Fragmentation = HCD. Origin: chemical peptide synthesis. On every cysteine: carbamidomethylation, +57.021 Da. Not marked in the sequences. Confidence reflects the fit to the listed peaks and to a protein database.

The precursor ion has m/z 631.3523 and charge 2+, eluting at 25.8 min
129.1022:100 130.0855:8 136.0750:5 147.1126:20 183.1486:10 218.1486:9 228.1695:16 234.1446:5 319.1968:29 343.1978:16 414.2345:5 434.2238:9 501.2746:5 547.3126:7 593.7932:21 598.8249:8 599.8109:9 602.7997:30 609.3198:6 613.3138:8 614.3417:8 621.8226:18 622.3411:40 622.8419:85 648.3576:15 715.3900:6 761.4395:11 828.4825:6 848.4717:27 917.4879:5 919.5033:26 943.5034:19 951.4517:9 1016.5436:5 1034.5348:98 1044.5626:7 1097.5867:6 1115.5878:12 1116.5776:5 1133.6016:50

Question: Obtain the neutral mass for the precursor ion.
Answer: Applying (m/z − 1.00728) × 2 yields 1260.690 Da.

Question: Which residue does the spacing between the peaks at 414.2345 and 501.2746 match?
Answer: Gap: 87.0401 | Match: serine (S) | Residue mass: 87.0320

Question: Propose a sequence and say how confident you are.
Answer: KVDASLTIDTAK (prob. 0.99)

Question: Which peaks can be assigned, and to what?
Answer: 129.1022 y1-H2O | 130.0855 y1-NH3 | 147.1126 y1 | 218.1486 y2 | 228.1695 b2 | 319.1968 y3 | 343.1978 b3 | 414.2345 b4 | 434.2238 y4 | 501.2746 b5 | 547.3126 y5 | 614.3417 b6 | 622.3411 p-H2O²⁺ | 622.8419 p-NH3²⁺ | 648.3576 y6 | 715.3900 b7 | 761.4395 y7 | 828.4825 b8 | 848.4717 y8 | 919.5033 y9 | 943.5034 b9 | 1016.5436 y10-H2O | 1034.5348 y10 | 1044.5626 b10 | 1097.5867 b11-H2O | 1115.5878 b11 | 1116.5776 y11-NH3 | 1133.6016 y11

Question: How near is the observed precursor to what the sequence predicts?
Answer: Referenced to the computed m/z of 631.3535, the error is -2.0 ppm.

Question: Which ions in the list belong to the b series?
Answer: b2, b3, b4, b5, b6, b7, b8, b9, b10 and b11.

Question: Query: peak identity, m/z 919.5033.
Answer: The signal at m/z 919.5033 corresponds to y9, namely the last 9 residues (ASLTIDTAK), charge 1+.

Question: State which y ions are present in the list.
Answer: y1, y2, y3, y4, y5, y6, y7, y8, y9, y10 and y11.